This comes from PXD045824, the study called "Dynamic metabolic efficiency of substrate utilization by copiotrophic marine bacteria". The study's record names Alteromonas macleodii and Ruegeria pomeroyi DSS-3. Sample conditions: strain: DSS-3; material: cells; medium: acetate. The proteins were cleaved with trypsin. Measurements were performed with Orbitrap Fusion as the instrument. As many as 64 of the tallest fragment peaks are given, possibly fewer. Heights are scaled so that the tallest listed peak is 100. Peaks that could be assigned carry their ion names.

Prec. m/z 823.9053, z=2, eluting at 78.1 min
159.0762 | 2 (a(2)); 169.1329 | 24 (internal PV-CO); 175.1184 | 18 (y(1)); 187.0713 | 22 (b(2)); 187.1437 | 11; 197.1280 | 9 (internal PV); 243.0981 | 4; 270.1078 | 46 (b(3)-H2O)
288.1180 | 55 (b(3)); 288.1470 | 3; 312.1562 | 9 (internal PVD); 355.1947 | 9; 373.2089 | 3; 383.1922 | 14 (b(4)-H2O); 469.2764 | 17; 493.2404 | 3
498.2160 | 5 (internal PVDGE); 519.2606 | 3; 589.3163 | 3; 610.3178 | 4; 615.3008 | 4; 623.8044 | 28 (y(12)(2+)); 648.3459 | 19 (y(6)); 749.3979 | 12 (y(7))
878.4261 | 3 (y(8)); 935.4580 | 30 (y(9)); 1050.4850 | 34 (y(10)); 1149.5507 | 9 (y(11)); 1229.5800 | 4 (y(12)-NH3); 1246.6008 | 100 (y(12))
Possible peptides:
1. GETIPVDGETPGTFAR | high, 99%
Modified residues: none
Formula: C71H111N19O26
Calculated monoisotopic mass: 1645.7948 Da
Bonds covered: 10 of 15
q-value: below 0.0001
From protein: DNA 3'-5' helicase (SPO3873, Q5LLP9)
Protein's organism: Ruegeria pomeroyi
Measured neutral mass: 1645.796 Da
Stretches of unproven order: G1-E2, P11-A15